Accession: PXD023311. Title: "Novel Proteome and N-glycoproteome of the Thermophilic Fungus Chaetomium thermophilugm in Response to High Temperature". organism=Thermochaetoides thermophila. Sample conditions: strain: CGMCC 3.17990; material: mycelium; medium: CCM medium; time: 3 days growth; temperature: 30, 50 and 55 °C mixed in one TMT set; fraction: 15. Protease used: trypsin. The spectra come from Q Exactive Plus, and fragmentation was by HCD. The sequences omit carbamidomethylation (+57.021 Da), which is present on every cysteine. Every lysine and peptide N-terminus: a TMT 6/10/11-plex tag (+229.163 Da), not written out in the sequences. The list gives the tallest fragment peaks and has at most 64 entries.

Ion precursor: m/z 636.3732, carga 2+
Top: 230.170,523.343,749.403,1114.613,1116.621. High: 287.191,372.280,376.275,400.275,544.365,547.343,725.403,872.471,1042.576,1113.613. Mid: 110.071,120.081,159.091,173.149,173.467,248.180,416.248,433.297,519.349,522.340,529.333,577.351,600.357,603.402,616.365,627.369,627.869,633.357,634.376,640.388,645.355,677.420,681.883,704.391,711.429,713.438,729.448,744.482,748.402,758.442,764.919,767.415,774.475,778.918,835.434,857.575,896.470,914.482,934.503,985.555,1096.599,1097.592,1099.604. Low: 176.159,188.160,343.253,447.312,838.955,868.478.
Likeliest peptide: GIFSDFK
Reliability: near certain
Mods: only the fixed ones
Elemental formula: C55[13C]8H96N10[15N]2O15
Theoretical neutral mass: 1270.7327 Da
Error: -0.7 ppm
Matched intensity: 56%
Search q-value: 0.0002
Order not fixed by the main ion series: none
Fragment assignments:
120.081 → imm(F)
230.170 → intact tag
287.191 → b1+
372.280 → a2+
376.275 → y1+
400.275 → b2+
519.349 → a3+
523.343 → y2+
529.333 → b3-H2O+
547.343 → b3+
616.365 → b4-H2O+
627.369 → p-H2O++
627.869 → p-H2O++ M+1
634.376 → b4+
725.403 → y4+
749.403 → b5+
868.478 → a6+
872.471 → y5+
896.470 → b6+
985.555 → y6+